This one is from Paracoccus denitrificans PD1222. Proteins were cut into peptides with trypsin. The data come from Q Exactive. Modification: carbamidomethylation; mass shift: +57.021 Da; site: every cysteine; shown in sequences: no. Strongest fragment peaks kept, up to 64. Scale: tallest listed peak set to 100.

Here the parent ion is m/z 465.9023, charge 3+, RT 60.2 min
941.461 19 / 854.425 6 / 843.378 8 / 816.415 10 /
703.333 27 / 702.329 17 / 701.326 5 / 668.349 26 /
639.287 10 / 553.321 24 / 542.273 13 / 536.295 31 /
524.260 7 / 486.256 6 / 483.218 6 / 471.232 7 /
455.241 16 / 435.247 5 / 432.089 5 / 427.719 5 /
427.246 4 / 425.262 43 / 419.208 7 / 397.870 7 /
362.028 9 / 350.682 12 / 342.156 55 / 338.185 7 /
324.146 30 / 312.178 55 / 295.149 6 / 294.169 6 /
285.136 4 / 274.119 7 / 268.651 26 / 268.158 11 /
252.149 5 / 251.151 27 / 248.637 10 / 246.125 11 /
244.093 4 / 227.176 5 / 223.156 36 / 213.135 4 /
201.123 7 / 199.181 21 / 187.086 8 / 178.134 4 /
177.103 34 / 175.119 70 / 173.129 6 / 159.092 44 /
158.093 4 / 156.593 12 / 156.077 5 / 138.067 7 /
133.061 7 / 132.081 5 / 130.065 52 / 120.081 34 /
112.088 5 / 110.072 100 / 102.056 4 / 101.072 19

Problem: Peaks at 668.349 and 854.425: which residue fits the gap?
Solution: The peaks are 186.076 apart, matching tryptophan (W) with residue mass 186.079.

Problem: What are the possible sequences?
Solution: GFHISWDQLHR (0.99)

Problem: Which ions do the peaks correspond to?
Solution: 101.072 -> imm Q; 110.072 -> imm H; 112.088 -> imm R-NH3; 120.081 -> imm F; 156.593 -> y2²⁺; 158.093 -> y1-NH3; 159.092 -> imm W; 173.129 -> int IS-CO; 175.119 -> y1; 177.103 -> a2; 187.086 -> b2-H2O; 201.123 -> int IS; 213.135 -> y3²⁺; 223.156 -> int HI-CO; 244.093 -> int DQ; 246.125 -> int SW-CO; 251.151 -> int HI; 268.651 -> y4-NH3²⁺; 274.119 -> int SW; 285.136 -> int FH; 294.169 -> y2-H2O; 295.149 -> y2-NH3; 312.178 -> y2; 324.146 -> b3-H2O; 338.185 -> int HIS; 342.156 -> b3; 397.870 -> y9³⁺; 419.208 -> y6-NH3²⁺; 425.262 -> y3; 427.246 -> a4; 427.719 -> y6²⁺; 455.241 -> b4; 471.232 -> y7²⁺; 524.260 -> b5-H2O; 536.295 -> y4-NH3; 542.273 -> b5; 553.321 -> y4; 668.349 -> y5; 843.378 -> b7; 854.425 -> y6; 941.461 -> y7